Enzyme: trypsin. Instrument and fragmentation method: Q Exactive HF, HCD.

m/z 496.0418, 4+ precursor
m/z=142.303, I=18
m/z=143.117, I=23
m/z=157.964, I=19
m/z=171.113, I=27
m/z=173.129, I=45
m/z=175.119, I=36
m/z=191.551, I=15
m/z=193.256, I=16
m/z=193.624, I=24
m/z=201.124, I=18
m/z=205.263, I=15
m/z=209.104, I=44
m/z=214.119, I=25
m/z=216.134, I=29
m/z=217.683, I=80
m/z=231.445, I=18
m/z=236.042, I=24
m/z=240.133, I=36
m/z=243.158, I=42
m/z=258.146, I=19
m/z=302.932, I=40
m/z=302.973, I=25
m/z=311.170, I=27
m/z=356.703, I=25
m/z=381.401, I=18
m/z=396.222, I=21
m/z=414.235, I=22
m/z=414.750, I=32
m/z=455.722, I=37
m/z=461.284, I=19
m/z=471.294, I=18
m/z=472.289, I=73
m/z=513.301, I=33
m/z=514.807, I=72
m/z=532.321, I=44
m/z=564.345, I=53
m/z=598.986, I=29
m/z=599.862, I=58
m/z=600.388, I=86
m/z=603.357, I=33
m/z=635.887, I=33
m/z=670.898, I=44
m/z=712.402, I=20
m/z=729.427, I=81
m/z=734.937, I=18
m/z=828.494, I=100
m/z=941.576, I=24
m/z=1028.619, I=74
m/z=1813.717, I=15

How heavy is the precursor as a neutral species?
Applying (m/z − 1.00728) × 4 yields 1980.138 Da.

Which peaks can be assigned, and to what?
{"int AV-28": 143.117, "int AV": 171.113, "int SI-28": 173.129, "y1": 175.119, "int SI": 201.124, "int AAA": 214.119, "b2": 216.134, "int EK-18": 240.133, "int EK": 258.146, "b7^2": 356.703, "b4-18": 396.222, "b4": 414.235, "y7^2": 414.750, "y8^2": 471.294, "y4": 472.289, "b5": 513.301, "y9^2": 514.807, "y10^2": 564.345, "y11^2": 599.862, "y5": 600.388, "y13^2": 670.898, "b7": 712.402, "y6": 729.427, "y14^2": 734.937, "y7": 828.494, "y8": 941.576, "y9": 1028.619}

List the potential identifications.
1) SKTPVQAAAVSIVEKPVTR (near certain)

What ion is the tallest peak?
m/z 828.494 corresponds to y7, i.e. the last 7 residues (VEKPVTR), charge 1+.

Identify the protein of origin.
Msx2-interacting protein (SPEN, Q96T58), residues 1824 to 1842.

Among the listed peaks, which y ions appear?
y1, y4, y5, y6, y7, y8, y9, y10, y11, y13 and y14.